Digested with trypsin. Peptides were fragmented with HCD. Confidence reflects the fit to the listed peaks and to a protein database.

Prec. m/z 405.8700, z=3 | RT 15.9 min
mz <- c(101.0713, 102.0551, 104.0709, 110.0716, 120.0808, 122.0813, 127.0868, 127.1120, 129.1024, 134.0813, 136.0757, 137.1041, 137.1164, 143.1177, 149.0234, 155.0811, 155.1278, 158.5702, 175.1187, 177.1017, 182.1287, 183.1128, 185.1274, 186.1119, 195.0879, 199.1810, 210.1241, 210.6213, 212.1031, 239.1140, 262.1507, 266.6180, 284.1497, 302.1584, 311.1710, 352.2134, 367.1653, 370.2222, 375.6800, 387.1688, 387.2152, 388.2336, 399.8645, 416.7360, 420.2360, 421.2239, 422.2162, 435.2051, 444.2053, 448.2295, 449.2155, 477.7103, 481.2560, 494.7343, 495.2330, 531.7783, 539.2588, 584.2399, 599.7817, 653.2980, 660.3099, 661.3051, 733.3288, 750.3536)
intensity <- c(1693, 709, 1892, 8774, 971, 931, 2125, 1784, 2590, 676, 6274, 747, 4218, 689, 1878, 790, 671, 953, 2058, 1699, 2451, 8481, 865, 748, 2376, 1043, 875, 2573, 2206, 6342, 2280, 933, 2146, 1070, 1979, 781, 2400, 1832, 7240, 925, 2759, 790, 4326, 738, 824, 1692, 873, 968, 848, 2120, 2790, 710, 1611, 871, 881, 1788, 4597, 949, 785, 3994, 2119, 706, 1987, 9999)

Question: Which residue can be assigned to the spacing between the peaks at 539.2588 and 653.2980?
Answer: The separation is 114.0392, consistent with asparagine (N) at residue mass 114.0429.

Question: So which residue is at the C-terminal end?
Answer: Arginine, R.

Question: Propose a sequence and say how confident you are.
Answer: QVTHPNYNSR, probability 90%

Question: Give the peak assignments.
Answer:
* 175.1187 = y1
* 262.1507 = y2
* 539.2588 = y4
* 653.2980 = y5
* 750.3536 = y6
* 375.6800 = y6^2
* 444.2053 = y7^2
* 494.7343 = y8^2
* 733.3288 = y6-NH3
* 367.1653 = y6-NH3^2
* 435.2051 = y7-H2O^2
* 210.1241 = b2-H2O
* 311.1710 = b3-H2O
* 448.2295 = b4-H2O
* 449.2155 = b4-NH3
* 660.3099 = b6-NH3
* 101.0713 = a1
* 399.8645 = prec-H2O^3
* 212.1031 = int. PN
* 239.1140 = int. TH
* 110.0716 = imm(H)
* 136.0757 = imm(Y)
* 495.2330 = y8^2+i

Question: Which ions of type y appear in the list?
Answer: y1, y2, y4, y5, y6, y7 and y8.